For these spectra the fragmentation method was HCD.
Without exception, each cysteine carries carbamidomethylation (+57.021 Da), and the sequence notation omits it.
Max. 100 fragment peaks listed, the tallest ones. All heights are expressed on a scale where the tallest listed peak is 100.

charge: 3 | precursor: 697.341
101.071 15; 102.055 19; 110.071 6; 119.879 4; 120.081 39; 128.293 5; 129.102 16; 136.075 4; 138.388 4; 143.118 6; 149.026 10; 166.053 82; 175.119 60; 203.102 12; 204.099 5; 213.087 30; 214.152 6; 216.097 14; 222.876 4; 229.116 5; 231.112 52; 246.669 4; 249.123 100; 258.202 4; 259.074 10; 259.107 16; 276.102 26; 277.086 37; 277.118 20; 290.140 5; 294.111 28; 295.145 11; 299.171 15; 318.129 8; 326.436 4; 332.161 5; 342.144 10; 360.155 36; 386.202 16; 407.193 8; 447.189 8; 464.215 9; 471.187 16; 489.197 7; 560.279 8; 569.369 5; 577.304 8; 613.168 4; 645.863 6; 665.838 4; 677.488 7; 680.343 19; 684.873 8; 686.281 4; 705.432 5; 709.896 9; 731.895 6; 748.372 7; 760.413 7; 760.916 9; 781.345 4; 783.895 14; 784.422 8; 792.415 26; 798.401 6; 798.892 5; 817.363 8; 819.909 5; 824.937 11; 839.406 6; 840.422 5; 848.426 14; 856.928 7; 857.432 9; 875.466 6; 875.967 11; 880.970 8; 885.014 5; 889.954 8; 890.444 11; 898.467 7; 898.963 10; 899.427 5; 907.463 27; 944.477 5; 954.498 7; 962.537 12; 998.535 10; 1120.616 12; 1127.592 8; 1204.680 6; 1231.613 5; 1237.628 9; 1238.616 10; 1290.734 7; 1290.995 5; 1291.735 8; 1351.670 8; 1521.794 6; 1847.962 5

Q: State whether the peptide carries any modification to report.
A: Yes, modified as follows: oxidation on M18.

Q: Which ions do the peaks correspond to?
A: 166.053 = y1 +M(ox), 294.111 = y2 +Q, 407.193 = y3 +L, 464.215 = y4 +G, 577.304 = y5 +I, 998.535 = y9, 1127.592 = y10 +E, 684.873 = y12++ +LQ, 792.415 = y14++ +SQ, 856.928 = y15++ +E, 907.463 = y16++ +T, 277.118 = b2 +EF, 898.963 = b16++, 276.102 = y2-H2O, 277.086 = y2-NH3, 447.189 = y4-NH3, 560.279 = y5-NH3, 1237.628 = y11-H2O, 1238.616 = y11-NH3, 760.413 = y14-CH4SO++, 783.895 = y14-NH3++, 824.937 = y15-CH4SO++, 848.426 = y15-NH3++, 898.467 = y16-H2O++, 259.107 = b2-H2O, 360.155 = b3-H2O, 489.197 = b4-H2O, 817.363 = b7-H2O, 748.372 = b13-H2O++, 889.954 = b16-H2O++, 890.444 = b16-NH3++, 102.055 = a1, 249.123 = a2, 216.097 = internal SQ, 299.171 = internal GLQ, 318.129 = internal TES, 101.071 = Q immonium, 110.071 = H immonium, 120.081 = F immonium, 760.916 = y14-CH4SO++ 13C, 857.432 = y15++ 13C

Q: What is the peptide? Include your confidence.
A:
1. EFTESQLQEGKHVIGLQM(ox) | probable

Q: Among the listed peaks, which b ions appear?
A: b2 and b16.

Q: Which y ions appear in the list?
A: y1, y2, y3, y4, y5, y9, y10, y12, y14, y15 and y16.

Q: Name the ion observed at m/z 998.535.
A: The ion at m/z 998.535 is y9, corresponding to the last 9 residues (GKHVIGLQM), charge 1+.